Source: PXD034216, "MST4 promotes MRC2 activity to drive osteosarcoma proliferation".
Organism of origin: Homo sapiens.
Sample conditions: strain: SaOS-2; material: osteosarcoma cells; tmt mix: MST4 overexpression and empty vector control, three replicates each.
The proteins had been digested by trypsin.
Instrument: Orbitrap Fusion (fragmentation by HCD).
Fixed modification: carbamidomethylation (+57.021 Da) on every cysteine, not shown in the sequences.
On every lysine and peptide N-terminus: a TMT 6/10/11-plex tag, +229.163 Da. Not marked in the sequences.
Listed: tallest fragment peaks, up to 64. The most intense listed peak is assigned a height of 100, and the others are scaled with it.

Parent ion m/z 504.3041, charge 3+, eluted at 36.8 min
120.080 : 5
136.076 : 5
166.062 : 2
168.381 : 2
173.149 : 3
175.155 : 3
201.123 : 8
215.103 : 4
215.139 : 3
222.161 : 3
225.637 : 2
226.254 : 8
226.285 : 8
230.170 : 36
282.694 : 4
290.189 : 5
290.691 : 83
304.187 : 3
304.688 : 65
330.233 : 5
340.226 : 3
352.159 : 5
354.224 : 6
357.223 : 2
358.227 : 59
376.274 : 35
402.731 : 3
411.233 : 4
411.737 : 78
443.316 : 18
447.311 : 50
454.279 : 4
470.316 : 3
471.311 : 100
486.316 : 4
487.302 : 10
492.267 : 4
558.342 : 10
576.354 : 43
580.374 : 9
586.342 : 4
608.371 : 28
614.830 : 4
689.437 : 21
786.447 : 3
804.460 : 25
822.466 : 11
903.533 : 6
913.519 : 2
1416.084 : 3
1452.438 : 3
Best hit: QIHVDIEAK
Certainty: almost certain, 99%
Modifications: only the fixed ones | Molecular formula: C62[13C]8H117N15[15N]2O19 | Mass error: -1.1 ppm | Bond coverage: 8 of 8 | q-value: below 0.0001 | Protein match: Utrophin (UTRN, P46939) | Protein positions: 681-689 | Organism: Homo sapiens | Measured neutral mass: 1509.890 Da
Assigned peaks:
  215.103 int VD
  230.170 whole tag
  304.688 b3^2+
  330.233 a1
  352.159 int HVD
  354.224 b4^2+
  358.227 b1
  376.274 y1
  402.731 y5^2+
  411.737 b5^2+
  443.316 a2
  447.311 y2
  471.311 b2
  558.342 y3-H2O
  576.354 y3
  580.374 a3
  608.371 b3
  689.437 y4
  786.447 y5-H2O
  804.460 y5
  822.466 b5
  903.533 y6